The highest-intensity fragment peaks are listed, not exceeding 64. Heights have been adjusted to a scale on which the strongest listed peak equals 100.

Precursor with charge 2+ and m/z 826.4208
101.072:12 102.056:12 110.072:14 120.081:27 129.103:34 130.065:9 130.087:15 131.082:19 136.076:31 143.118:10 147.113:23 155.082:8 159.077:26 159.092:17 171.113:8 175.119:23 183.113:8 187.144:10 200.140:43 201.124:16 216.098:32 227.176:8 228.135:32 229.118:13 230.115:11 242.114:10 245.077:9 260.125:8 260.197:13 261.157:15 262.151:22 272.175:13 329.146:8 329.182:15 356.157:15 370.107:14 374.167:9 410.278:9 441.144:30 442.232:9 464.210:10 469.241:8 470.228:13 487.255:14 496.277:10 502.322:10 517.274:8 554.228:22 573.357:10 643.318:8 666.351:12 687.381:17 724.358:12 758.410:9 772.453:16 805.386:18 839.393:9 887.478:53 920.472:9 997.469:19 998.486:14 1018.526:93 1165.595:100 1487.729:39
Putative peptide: SATNLFMDQAAELLK (prob. 99%)
Molecular formula: C72H118N18O24S | Calculated mass: 1650.8287 Da | Mass error: -1.0 ppm | Intensity explained: 59% | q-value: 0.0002 | Protein: RNA helicase (Tb05.45E22.770, Q57Z07) | Residues: 449-463 | Precursor neutral mass: 1650.827 Da | Order not fixed by the main ion series: S1-A2, Q9-A10, E12-L13
Interpreted peaks: 147.11 [y1], 260.20 [y2], 502.32 [y4], 573.36 [y5], 772.45 [y7], 887.48 [y8], 1018.53 [y9], 1165.60 [y10], 159.08 [b2], 260.13 [b3], 374.17 [b4], 487.26 [b5], 129.10 [y1-H2O], 130.09 [y1-NH3], 242.11 [b3-H2O], 356.16 [b4-H2O], 469.24 [b5-H2O], 470.23 [b5-NH3], 1487.73 [b14-H2O], 131.08 [a2], 200.14 [internal-NL-CO], 216.10 [internal-TN], 227.18 [internal-LL], 228.14 [internal-NL], 329.18 [internal-TNL], 101.07 [Imm-Q], 102.06 [Imm-E], 120.08 [Imm-F]

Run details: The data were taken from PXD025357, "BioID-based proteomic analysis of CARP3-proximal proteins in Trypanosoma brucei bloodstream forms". The sample was obtained from Trypanosoma brucei. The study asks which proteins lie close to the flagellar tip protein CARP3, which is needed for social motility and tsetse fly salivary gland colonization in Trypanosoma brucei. Recorded for this sample: material: cells; time: bloodstream form. Digest: trypsin. MS used: Q Exactive. Fragment m/z values are singly charged equivalents where a charge could be assigned, and as recorded otherwise.